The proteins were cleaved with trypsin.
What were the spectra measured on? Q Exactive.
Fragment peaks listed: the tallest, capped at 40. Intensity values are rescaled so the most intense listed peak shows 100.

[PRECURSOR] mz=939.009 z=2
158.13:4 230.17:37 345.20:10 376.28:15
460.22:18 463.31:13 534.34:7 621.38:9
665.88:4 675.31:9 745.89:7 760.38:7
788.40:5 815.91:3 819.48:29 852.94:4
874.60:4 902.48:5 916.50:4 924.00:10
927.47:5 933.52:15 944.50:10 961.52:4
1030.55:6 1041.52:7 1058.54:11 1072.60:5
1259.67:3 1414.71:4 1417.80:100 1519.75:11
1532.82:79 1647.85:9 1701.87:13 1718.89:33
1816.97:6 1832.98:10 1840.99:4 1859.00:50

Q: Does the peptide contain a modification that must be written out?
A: Reportable modification: yes; a TMT 6/10/11-plex tag on the N-terminus and a TMT 6/10/11-plex tag on K13.

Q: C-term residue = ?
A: Lysine [K].

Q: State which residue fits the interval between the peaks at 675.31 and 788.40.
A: A residue mass of 113.08, that of leucine or isoleucine (L/I), matches the observed gap of 113.09.

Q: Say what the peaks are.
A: 1417.80: y11; 1532.82: y12; 230.17: intact tag; 819.48: y6; 460.22: b2; 376.28: y1; 933.52: y7; 463.31: y2; 1058.54: b7; 345.20: b1; 944.50: b6; 621.38: y4; 675.31: b4; 1041.52: b7-NH3; 534.34: y3; 1030.55: a7; 788.40: b5; 1072.60: y8-NH3; 927.47: b6-NH3; 916.50: y7-NH3; 1414.71: b11; 665.88: y10^2

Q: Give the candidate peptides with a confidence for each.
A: {"[TMT6plex]-DDSQIRNPTSASK[TMT6plex]": 0.99}

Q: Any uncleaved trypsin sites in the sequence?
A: The sequence shows 1: after R6.

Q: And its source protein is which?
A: Acyl-CoA dehydrogenase (SAMEA4552975_02142, A0AAN1ZR67), residues 341 to 353 (other genes whose proteins hold it: 3).